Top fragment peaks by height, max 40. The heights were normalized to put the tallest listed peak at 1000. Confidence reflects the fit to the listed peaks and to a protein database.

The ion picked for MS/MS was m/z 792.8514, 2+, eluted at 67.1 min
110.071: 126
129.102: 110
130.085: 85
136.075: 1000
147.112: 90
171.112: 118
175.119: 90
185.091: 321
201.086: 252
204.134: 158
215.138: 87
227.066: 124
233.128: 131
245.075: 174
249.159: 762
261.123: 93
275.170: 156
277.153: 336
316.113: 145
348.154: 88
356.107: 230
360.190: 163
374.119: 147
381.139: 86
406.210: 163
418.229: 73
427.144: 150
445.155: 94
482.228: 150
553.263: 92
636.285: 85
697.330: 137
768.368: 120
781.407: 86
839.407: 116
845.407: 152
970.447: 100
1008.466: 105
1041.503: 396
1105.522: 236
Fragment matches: 129.102 = y1-H2O; 130.085 = y1-NH3; 136.075 = imm. Y; 147.112 = y1; 171.112 = internal AV; 201.086 = internal EA; 204.134 = y2; 227.066 = b2-H2O; 245.075 = b2; 275.170 = y3; 316.113 = internal DEA; 356.107 = b3-H2O; 374.119 = b3; 406.210 = y4; 427.144 = b4-H2O; 445.155 = b4; 697.330 = y7; 768.368 = y8; 839.407 = y9; 970.447 = y10
Candidate peptides:
1. EDEAVAMAAGAYMAGK 99%
Mods: none
Molecular formula: C66H105N17O24S2
Mass error: -4.9 ppm
Bonds covered: 11 of 15
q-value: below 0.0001
Organism: Nitrospira moscoviensis
Precursor neutral mass: 1583.688 Da
Residues the ladder does not order: E1-D2, V5-A6, G10-Y12
Apparently also in the isolation window: YLTTPYSYLSM(ox)TK (2+, m/z 792.38): 277.153 = b2; 482.228 = y4; 845.407 = y7; 1008.466 = y8; 1105.522 = y9

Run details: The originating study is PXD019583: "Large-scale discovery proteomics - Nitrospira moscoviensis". The sample material stems from Nitrospira moscoviensis. The sample: run type: fraction series; strain: M-1; genome: NZ_CP011801.1; material: cells; medium: NOB mineral salts medium with nitrite; setting: membrane bioreactor, steady state; extract: soluble protein fraction, high pH reversed-phase fractionated; fraction: high pH fraction 8. Proteins were cut into peptides with trypsin. Spectra were acquired on Q Exactive.